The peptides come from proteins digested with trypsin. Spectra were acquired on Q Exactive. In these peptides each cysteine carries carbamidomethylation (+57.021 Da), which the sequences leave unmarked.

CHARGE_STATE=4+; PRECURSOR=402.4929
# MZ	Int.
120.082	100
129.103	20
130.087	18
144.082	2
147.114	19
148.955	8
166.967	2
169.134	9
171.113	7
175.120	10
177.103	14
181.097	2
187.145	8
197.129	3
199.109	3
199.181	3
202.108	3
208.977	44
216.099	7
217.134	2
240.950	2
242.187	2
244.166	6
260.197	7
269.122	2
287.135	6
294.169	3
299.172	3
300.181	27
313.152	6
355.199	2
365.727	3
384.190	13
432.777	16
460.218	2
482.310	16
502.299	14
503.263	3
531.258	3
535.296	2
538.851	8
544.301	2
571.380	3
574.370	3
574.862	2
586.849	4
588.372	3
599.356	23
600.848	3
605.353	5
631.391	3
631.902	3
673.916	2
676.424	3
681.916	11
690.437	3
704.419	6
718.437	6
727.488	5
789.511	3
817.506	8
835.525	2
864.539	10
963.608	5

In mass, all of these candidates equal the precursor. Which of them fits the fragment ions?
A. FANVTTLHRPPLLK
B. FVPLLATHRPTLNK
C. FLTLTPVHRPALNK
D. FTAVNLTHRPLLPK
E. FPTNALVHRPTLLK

It's E: FPTNALVHRPTLLK. Matched b and y ions per candidate: 4 for A, 1 for B, 1 for C, 2 for D and 15 for E.

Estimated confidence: almost certain
Fragment assignments:
ion	m/z
Imm-F	120.082
y_1-H2O	129.103
y_1-NH3	130.087
y_1	147.114
int. PT-CO	171.113
int. PT-H2O	181.097
y_3++	187.145
int. PT	199.109
int. TN	216.099
a_2	217.134
y_2-H2O	242.187
y_2	260.197
int. TNA	287.135
int. HR	294.169
int. NAL	299.172
int. PTN	313.152
y_13++++	365.727
int. PTNA	384.190
y_7++	432.777
b_4	460.218
y_8++	482.310
a_5	503.263
b_5	531.258
y_9++	538.851
y_5	571.380
y_10++	574.370
y_11++	631.391
y_12++	681.916
y_6	727.488
y_7	864.539
y_8	963.608